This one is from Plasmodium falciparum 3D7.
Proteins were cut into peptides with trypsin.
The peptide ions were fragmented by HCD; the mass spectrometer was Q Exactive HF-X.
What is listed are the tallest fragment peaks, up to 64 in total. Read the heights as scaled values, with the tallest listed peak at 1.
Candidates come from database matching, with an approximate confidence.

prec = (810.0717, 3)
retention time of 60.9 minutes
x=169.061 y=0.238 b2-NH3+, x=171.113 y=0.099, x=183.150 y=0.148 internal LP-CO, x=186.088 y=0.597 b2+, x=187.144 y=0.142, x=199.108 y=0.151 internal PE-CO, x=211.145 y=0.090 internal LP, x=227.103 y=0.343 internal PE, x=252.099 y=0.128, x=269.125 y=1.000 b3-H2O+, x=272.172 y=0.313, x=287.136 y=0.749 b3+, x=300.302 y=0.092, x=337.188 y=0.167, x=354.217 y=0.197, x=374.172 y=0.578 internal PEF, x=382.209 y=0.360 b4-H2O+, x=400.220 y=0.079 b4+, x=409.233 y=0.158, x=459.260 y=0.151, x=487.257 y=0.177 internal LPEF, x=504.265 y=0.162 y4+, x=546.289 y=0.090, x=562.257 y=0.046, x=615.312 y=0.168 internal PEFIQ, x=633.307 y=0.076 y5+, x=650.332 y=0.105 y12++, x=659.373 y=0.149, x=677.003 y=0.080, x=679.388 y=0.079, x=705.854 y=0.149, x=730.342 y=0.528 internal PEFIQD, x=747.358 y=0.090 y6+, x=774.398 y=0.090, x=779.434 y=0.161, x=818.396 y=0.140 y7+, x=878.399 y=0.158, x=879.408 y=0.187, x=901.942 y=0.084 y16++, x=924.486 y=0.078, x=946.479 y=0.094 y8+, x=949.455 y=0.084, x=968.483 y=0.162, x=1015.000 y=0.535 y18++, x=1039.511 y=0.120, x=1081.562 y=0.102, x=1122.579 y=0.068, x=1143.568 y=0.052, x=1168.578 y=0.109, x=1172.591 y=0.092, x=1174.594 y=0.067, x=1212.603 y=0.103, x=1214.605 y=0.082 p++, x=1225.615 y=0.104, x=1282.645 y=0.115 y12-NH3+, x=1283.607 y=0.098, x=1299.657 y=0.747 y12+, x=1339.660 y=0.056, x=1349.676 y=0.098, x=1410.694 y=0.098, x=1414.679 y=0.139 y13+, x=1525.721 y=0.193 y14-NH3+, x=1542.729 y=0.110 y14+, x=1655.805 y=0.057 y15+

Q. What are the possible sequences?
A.
* GQTLPEFIQDPNAAKANEKDEL | 99%